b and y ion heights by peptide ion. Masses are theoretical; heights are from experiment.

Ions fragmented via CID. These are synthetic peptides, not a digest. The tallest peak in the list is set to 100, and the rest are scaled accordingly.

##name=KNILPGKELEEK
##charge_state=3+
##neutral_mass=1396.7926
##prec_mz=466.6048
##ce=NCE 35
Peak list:
147.113 Th, 7.0 (y1)
243.145 Th, 5.0 (b2)
259.645 Th, 8.0 (y4++)
276.155 Th, 72.0 (y2)
283.687 Th, 12.0 (b5++)
312.197 Th, 2.0 (b6++)
324.166 Th, 1.0 (y5++)
356.229 Th, 26.0 (b3)
376.245 Th, 4.0 (b7++)
388.213 Th, 11.0 (y6++)
405.198 Th, 9.0 (y3)
416.724 Th, 16.0 (y7++)
440.766 Th, 36.0 (b8++)
469.313 Th, 10.0 (b4)
497.308 Th, 5.0 (b9++)
518.282 Th, 19.0 (y4)
521.793 Th, 100.0 (y9++)
561.830 Th, 48.0 (b10++)
566.366 Th, 6.0 (b5)
578.335 Th, 32.0 (y10++)
623.388 Th, 15.0 (b6)
626.351 Th, 11.0 (b11++)
635.356 Th, 12.0 (y11++)
647.325 Th, 32.0 (y5)
751.482 Th, 5.0 (b7)
775.420 Th, 3.0 (y6)
832.441 Th, 6.0 (y7)
880.525 Th, 2.0 (b8)
929.494 Th, 14.0 (y8)
993.609 Th, 1.0 (b9)
1042.578 Th, 2.0 (y9)
END

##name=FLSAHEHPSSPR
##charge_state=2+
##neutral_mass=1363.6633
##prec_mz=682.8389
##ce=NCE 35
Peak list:
261.160 Th, 6.5 (b2)
272.172 Th, 92.2 (y2)
340.677 Th, 2.6 (y6++)
348.192 Th, 5.2 (b3)
359.204 Th, 5.2 (y3)
405.199 Th, 2.6 (y7++)
411.698 Th, 2.6 (b7++)
446.236 Th, 9.1 (y4)
473.728 Th, 19.5 (y8++)
503.741 Th, 1.3 (b9++)
509.247 Th, 16.9 (y9++)
543.289 Th, 100.0 (y5)
552.763 Th, 22.1 (y10++)
556.288 Th, 16.9 (b5)
609.305 Th, 22.1 (y11++)
809.390 Th, 37.7 (y7)
822.389 Th, 45.5 (b7)
919.442 Th, 3.9 (b8)
946.449 Th, 35.1 (y8)
1006.474 Th, 3.9 (b9)
1017.486 Th, 2.6 (y9)
1093.506 Th, 3.9 (b10)
1104.518 Th, 9.1 (y10)
1190.559 Th, 2.6 (b11)
END

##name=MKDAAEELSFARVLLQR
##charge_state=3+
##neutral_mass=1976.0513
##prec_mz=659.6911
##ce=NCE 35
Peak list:
260.143 Th, 6.1 (b2)
375.170 Th, 4.1 (b3)
446.207 Th, 2.0 (b4)
517.244 Th, 2.0 (b5)
545.330 Th, 2.0 (y9++)
601.872 Th, 6.1 (y10++)
628.414 Th, 4.1 (y5)
666.393 Th, 4.1 (y11++)
730.915 Th, 24.5 (y12++)
766.433 Th, 34.7 (y13++)
801.952 Th, 51.0 (y14++)
859.465 Th, 100.0 (y15++)
923.513 Th, 22.4 (y16++)
END